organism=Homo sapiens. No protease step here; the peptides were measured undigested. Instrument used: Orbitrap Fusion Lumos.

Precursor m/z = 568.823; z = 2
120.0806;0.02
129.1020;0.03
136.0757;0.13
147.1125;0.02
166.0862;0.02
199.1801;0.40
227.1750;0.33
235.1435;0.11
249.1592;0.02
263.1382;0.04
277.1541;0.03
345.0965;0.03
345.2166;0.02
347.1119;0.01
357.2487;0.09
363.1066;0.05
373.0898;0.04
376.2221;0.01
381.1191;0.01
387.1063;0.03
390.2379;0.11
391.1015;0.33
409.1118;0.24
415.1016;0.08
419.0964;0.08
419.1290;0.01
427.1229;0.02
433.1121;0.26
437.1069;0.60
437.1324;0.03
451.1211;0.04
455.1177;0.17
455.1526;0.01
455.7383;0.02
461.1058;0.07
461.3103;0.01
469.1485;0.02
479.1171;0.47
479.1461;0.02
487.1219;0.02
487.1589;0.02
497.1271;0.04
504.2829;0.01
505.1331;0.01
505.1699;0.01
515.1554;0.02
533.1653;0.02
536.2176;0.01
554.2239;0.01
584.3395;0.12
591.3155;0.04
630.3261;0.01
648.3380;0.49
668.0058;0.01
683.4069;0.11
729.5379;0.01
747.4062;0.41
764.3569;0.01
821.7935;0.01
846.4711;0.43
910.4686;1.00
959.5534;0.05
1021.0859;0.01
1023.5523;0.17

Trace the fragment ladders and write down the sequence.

The precursor, m/z 568.823 with charge state 2+, has neutral mass 1135.631 Da.

y ions read from the C-terminal end; the starting point is water plus a proton (19.018):
y1 147.1125: +128.0947 = K
y3 357.2487: +210.1362 = a gap (could be L/I + P, in either order)
y4 504.2829: +147.0342 = M(+15.99)
y5 591.3155: +87.0326 = S
y6 648.3380: +57.0225 = G
y7 747.4062: +99.0682 = V
y8 910.4686: +163.0624 = Y
y9 1023.5523: +113.0837 = L/I
The gap from the last y ion to the whole peptide (MH+) is 113.09, which corresponds to L/I

b series from the N-terminal end, starting value H+ (1.007):
b2 227.1750: +226.1677 = a mass that would fit L/I + L/I
b3 390.2379: +163.0629 = Y

These steps get as far as LLYVGSM(+15.99)[gap 210.1362]K, leaving the gaps open. L is written for L/I.

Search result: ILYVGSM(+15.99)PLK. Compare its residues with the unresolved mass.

The gap of 210.1362 is PL, calculated 210.137.
The peptide's calculated mass is 1135.631 Da.

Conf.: high, 99%
Annotation:
147.11: y1 +K
357.25: y3 +PL
504.28: y4 +M(+15.99)
591.32: y5 +S
648.34: y6 +G
747.41: y7 +V
910.47: y8 +Y
455.74: y8++
1023.55: y9 +L
227.18: b2 +IL
390.24: b3 +Y
129.10: y1-H2O
584.34: y6-CH4SO
630.33: y6-H2O
683.41: y7-CH4SO
846.47: y8-CH4SO
959.55: y9-CH4SO
199.18: a2
235.14: int YV-CO
249.16: int LY-CO
263.14: int YV
277.15: int LY
376.22: int LYV
136.08: Y immonium